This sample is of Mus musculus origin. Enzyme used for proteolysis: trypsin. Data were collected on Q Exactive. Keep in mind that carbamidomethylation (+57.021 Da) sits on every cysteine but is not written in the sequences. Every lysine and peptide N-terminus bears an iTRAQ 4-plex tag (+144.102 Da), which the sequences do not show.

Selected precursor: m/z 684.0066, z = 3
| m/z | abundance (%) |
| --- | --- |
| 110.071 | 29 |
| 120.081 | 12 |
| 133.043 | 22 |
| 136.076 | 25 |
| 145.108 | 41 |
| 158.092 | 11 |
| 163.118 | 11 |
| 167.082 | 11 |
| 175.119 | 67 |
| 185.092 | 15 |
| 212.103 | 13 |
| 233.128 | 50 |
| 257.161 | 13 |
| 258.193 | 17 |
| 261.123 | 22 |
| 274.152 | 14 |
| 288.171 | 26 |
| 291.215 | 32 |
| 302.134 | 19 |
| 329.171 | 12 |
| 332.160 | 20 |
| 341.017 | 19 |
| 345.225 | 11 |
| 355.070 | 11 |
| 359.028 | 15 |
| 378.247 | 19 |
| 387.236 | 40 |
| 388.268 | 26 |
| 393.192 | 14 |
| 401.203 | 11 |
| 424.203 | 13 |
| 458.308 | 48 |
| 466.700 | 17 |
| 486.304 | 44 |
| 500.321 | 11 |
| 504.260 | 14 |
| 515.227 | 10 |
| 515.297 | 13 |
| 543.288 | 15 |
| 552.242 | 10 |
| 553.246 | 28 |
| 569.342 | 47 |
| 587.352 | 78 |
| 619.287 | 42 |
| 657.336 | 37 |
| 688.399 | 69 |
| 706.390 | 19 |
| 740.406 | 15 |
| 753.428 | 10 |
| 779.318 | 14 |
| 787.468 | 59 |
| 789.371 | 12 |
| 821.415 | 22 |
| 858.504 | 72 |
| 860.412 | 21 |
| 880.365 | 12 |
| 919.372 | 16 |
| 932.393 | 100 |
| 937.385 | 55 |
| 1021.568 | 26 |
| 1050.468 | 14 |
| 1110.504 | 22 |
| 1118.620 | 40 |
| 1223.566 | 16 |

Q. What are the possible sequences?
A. IEVTPSQTLGTCPESMR
Conf.: high

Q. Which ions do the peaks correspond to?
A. 175.119: y1 +R; 393.192: y3 +SM; 619.287: y5 +PE; 779.318: y6 +C; 880.365: y7 +T; 937.385: y8 +G; 1050.468: y9 +L; 258.193: b1 +I; 387.236: b2 +E; 486.304: b3 +V; 587.352: b4 +T; 158.092: y1-17; 919.372: y8-18; 569.342: b4-18; 753.428: b6-18; 458.308: a3; 133.043: imm C(cam); 145.108: whole tag

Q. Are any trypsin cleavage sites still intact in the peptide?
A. No site was missed.

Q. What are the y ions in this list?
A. y1, y3, y5, y6, y7, y8 and y9.